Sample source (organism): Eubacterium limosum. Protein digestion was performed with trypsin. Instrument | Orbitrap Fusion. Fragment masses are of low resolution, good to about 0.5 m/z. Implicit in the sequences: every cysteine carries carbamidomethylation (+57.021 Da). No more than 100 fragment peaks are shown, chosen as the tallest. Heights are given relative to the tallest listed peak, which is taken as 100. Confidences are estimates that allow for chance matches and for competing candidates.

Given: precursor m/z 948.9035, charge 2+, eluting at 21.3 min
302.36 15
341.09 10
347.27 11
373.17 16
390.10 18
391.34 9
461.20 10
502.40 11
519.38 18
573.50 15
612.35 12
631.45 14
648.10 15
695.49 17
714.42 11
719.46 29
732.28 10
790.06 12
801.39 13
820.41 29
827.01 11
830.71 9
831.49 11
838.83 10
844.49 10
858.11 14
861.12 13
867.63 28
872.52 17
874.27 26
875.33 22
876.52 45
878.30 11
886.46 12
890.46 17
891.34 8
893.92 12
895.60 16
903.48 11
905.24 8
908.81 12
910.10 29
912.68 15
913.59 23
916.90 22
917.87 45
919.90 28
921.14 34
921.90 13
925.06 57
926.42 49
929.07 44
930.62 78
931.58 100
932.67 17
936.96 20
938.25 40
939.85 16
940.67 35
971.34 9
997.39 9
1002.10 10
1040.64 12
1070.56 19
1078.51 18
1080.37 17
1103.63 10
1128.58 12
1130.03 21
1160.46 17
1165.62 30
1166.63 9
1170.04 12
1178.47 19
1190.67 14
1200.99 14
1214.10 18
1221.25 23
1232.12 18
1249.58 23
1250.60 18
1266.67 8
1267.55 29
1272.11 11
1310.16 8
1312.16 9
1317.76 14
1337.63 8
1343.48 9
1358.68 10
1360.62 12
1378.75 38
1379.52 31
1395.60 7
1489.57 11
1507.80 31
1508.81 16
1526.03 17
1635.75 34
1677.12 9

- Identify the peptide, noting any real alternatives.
  AVMAEETSETEAEEKNE 0.99

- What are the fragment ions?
  930.62 b9-H2O | 1378.75 b13 | 1635.75 b15 | 1507.80 b14 | 1165.62 y10 | 719.46 y6 | 1249.58 b12 | 913.59 y16^2 | 1178.47 b11 | 519.38 y4 | 1250.60 b12 isotope | 1078.51 y9 | 1508.81 b14 isotope | 373.17 b4 | 302.36 b3 | 631.45 b6 | 801.39 b8-H2O | 1360.62 b13-H2O | 502.40 b5 | 831.49 y7-NH3 | 714.42 b7-H2O | 732.28 b7 | 1166.63 y10 isotope | 1266.67 y11 | 1395.60 y12

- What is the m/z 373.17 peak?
  m/z 373.17 is due to b4, that is, the first 4 residues (AVMA), charge 1+.

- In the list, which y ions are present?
  y4, y6, y9, y10, y11, y12 and y16.